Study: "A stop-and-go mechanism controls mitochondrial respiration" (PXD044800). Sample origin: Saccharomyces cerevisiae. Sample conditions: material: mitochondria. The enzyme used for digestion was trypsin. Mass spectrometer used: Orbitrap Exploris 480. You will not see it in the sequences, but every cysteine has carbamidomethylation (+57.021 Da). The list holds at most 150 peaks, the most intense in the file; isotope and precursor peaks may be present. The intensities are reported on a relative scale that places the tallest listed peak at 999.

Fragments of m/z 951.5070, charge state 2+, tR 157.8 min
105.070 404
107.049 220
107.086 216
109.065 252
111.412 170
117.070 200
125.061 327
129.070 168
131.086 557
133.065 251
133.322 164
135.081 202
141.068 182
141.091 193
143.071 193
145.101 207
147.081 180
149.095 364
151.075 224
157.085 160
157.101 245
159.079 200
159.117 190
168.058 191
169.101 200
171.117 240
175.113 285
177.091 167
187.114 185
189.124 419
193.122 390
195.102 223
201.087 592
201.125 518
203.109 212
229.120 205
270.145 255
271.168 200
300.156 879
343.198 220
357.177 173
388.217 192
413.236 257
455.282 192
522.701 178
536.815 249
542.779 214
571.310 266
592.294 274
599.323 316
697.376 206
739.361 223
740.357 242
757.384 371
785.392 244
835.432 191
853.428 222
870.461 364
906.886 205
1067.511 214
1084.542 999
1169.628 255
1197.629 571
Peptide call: Q(deam)AVITNELVDIITGASSLG (confidence 0.90)
Molecular formula: C82H140N20O31 | Calculated monoisotopic mass: 1900.9993 Da | Mass error: +0.1 ppm | Intensity explained: 34% | Backbone bonds with an ion: 9 of 18 | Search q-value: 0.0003 | Protein's organism: Saccharomyces cerevisiae | Order not shown by the fragments: Q1-A2, T5-E7, V9-D10, T13-S17, L18-G19
Peak labels:
  189.124 y2
  201.087 b2
  300.156 b3
  343.198 ITGA internal
  357.177 NEL internal
  413.236 b4
  592.294 y7
  739.361 b7-H2O
  740.357 b7-NH3
  757.384 b7
  853.428 b8-NH3
  870.461 b8
  1067.511 b10-NH3
  1084.542 b10
  1197.629 b11